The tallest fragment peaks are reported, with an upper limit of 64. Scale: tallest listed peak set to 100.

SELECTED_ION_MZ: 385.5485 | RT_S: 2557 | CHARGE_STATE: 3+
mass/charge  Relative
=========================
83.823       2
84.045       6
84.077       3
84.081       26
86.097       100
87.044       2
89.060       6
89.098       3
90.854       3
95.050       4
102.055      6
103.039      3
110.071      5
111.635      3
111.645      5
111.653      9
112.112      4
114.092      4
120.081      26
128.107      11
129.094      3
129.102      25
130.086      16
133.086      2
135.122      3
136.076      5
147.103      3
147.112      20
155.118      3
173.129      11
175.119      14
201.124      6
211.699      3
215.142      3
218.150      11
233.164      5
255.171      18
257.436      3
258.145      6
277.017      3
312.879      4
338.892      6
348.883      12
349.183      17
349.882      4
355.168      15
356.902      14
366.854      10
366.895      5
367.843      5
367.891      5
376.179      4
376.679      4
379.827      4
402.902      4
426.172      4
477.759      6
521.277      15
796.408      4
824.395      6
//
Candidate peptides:
* LSWRPPAEAK, probability 0.98
Calculated monoisotopic mass: 1153.6244 Da
Share of listed intensity explained: 47%
Bonds covered: 5 of 9
From protein: Netrin receptor DCC (Dcc, P70211)
Species: Mus musculus
Ions assigned:
84.045,E-H2O immonium
84.081,K-NH3 immonium
86.097,L/I immonium
102.055,E immonium
129.102,y1-H2O
130.086,y1-NH3
147.112,y1
173.129,a2
201.124,b2
218.150,y2
258.145,y5²⁺
477.759,y8²⁺
521.277,y9²⁺

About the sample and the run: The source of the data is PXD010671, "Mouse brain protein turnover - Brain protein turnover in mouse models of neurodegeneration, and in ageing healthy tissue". Origin (species): Mus musculus. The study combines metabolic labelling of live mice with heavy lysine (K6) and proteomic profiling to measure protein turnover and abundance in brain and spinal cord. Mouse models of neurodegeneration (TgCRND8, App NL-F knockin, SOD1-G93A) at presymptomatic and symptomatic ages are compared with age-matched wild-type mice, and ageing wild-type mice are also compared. Sample details: medium: heavy lysine (13C6-lysine) diet. Proteolysis was carried out with trypsin. Run on Q Exactive, fragmented with HCD.